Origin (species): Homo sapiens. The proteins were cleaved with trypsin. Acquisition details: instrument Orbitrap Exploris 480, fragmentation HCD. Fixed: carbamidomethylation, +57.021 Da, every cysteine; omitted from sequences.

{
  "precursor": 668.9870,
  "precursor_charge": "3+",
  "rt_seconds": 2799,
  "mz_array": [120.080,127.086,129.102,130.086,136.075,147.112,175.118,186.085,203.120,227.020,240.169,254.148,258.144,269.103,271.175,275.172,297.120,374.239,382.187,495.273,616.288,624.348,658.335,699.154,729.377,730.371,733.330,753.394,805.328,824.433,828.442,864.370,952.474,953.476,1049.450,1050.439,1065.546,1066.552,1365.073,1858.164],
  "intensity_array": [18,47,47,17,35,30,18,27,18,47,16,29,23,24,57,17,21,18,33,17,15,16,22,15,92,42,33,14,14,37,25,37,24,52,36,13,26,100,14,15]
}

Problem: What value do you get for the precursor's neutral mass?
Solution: 2003.939 Da, where the mass equals 3 times (m/z − 1.00728).

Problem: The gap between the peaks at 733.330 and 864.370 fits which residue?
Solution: Gap: 131.040 | Match: methionine (M) | Residue mass: 131.040

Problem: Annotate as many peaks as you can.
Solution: y1 +K = 147.112; y2 +Q = 275.172; y3 +V = 374.239; y6 +DED = 733.330; y7 +M = 864.370; y9 +GQ = 1049.450; b2 +MH = 269.103; b3 +L = 382.187; b4 +L = 495.273; b5 +Y = 658.335; b6 +A = 729.377; b7 +V = 828.442; y1-H2O = 129.102; y1-NH3 = 130.086; y2-NH3 = 258.144; imm Y = 136.075

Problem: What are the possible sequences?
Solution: MHLLYAVQGQMDEDVQK (almost certain)

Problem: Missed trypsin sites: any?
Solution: Missed sites: 0.

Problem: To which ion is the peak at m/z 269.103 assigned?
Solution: m/z 269.103 is assigned as b2, that is, the first 2 residues (MH), charge 1+.